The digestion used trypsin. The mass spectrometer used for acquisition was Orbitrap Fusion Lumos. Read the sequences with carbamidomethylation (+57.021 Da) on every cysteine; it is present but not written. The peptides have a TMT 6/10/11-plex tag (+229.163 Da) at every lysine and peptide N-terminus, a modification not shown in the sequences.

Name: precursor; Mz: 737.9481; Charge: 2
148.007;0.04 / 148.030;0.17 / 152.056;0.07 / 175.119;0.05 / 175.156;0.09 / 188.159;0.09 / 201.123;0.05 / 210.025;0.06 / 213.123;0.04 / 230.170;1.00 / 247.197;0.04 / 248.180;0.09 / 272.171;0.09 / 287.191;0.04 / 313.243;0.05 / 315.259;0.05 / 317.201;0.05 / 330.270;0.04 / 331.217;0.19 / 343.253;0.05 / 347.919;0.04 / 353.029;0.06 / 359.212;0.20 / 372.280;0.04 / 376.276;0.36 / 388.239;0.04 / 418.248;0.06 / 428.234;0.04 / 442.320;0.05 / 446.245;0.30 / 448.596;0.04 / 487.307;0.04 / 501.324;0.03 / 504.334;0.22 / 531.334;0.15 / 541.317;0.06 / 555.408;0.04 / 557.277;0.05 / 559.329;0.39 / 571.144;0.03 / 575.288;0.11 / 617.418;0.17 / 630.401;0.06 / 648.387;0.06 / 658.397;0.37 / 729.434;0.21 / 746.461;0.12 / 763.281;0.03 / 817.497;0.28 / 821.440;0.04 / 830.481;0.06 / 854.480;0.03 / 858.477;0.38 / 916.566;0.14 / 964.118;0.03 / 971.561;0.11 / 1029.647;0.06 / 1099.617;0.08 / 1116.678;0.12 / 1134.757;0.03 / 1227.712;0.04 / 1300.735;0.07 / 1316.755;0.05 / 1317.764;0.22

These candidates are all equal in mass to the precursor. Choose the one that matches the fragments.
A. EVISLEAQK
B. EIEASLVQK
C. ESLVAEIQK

C

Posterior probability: 0.99
Marked peaks: 230.170 tag ion, 559.329 b3, 858.477 b6, 658.397 b4, 376.276 y1, 446.245 b2, 817.497 y5, 504.334 y2, 729.434 b5, 359.212 b1, 331.217 a1, 617.418 y3, 531.334 a3, 916.566 y6, 746.461 y4, 1116.678 y8, 971.561 b7, 1099.617 b8, 830.481 a6, 541.317 b3-H2O, 1029.647 y7, 418.248 a2, 630.401 a4, 201.123 internal SL, 487.307 y2-NH3, 428.234 b2-H2O